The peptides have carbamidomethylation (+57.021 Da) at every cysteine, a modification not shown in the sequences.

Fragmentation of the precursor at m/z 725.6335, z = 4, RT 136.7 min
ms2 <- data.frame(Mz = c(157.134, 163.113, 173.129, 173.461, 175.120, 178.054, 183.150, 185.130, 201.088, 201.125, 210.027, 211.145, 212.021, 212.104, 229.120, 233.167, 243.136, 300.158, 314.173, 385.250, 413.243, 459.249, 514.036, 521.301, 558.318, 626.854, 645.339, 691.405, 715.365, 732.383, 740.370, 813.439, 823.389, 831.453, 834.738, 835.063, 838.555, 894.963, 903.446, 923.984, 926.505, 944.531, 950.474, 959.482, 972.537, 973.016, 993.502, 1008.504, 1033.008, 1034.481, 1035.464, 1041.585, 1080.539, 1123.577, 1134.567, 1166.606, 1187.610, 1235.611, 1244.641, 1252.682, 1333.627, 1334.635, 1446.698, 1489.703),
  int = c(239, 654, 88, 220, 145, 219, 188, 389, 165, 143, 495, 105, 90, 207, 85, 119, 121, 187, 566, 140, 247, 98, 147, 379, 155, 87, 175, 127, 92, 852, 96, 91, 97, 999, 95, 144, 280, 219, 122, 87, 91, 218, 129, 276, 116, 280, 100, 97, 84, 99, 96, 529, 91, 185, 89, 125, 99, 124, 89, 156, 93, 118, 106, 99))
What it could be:
  LAEVLEAVMPHLDQTPNPLVSSVFHR - 0.99
Modified residues: none; Calculated mass: 2898.5062 Da; Mass error: -0.4 ppm; Intensity explained: 54%; Cleavages seen: 13 of 25; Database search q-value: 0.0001; Organism: Homo sapiens; Order not fixed by the main ion series: L1-A2, E6-P10, H11-T15, P16-N17, F24-H25
Peak identities:
175.12,y1
459.25,y3
558.32,y4
732.38,y6
831.45,y7
944.53,y8
1041.59,y9
521.30,y9^2
1252.68,y11
626.85,y11^2
923.98,y16^2
1187.61,y21^2
185.13,b2
314.17,b3
413.24,b4
715.37,y6-NH3
813.44,y7-H2O
157.13,a2
385.25,a4
183.15,internal PL-CO
201.09,internal AE
201.13,internal EV-CO
211.15,internal PL
212.10,internal PN
229.12,internal EV
243.14,internal LE
300.16,internal AEV

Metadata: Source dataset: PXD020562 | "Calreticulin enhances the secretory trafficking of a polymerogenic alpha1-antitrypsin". The sample material stems from Homo sapiens. Sample conditions: strain: Huh7.5; material: hepatoma cells; treatment: transfected with eYFP-ATZ; extract: GFP-Trap pull-down of eYFP-ATZ. Enzymatic digestion was performed using trypsin. Note that fragmentation was by HCD.